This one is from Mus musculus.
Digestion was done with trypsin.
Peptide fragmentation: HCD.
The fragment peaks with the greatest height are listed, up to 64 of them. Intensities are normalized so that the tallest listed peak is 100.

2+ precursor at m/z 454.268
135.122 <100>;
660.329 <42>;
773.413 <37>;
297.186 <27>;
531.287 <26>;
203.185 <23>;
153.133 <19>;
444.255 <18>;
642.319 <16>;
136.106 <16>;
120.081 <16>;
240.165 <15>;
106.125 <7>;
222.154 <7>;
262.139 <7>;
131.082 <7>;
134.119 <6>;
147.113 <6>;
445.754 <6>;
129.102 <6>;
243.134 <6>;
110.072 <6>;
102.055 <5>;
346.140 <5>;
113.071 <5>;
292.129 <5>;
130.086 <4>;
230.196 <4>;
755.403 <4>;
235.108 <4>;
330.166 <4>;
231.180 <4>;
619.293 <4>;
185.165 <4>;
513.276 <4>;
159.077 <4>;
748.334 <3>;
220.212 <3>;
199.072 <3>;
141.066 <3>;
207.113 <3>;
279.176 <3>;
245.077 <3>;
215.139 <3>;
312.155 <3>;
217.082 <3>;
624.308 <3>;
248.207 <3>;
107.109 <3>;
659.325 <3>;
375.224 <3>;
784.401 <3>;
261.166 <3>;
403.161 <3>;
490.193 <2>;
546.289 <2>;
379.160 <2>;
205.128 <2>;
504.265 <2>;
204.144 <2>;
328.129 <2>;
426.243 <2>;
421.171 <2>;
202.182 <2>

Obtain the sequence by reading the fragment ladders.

Charge 2+ and m/z 454.268 put the neutral mass of the precursor at 906.521 Da.

The y series goes from the C-terminus, and its starting value is water plus a proton (19.018):
y1 153.133: +134.115 = K(+6.02)
y2 240.165: +87.032 = S
y3 297.186: +57.021 = G
y4 444.255: +147.069 = F
y5 531.287: +87.032 = S
y6 660.329: +129.042 = E
y7 773.413: +113.084 = L/I
Step from the final y ion to the whole peptide (MH+): 134.12 = K(+6.02)

Here is the b series, read from the N-terminus and starting from a proton (1.007):
b 248.207: +247.200 = residues not identified by this step
b 755.403: +507.196 = residues not identified by this step
From the final b ion to the whole peptide (MH+ minus water): 134.12 = K(+6.02)

This spectrum was matched to K[Label:13C(6)]IESFGSK[Label:13C(6)], which has a computed mass of 906.521 Da. Telling L from I takes more than these masses.

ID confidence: confident
Fragment annotation: 102.055 imm(E), 120.081 imm(F), 135.122 y1-H2O, 136.106 y1-NH3, 153.133 y1, 199.072 int. ES-H2O, 207.113 int. SF-CO, 215.139 int. IE-CO, 217.082 int. ES, 220.212 a2, 222.154 y2-H2O, 230.196 b2-H2O, 231.180 b2-NH3, 235.108 int. SF, 240.165 y2, 243.134 int. IE, 248.207 b2, 279.176 y3-H2O, 292.129 int. SFG, 297.186 y3, 312.155 int. IES-H2O, 330.166 int. IES, 379.160 int. SFGS, 421.171 int. ESFG, 426.243 y4-H2O, 444.255 y4, 445.754 p-NH3++, 513.276 y5-H2O, 531.287 y5, 642.319 y6-H2O, 660.329 y6, 755.403 b7, 773.413 y7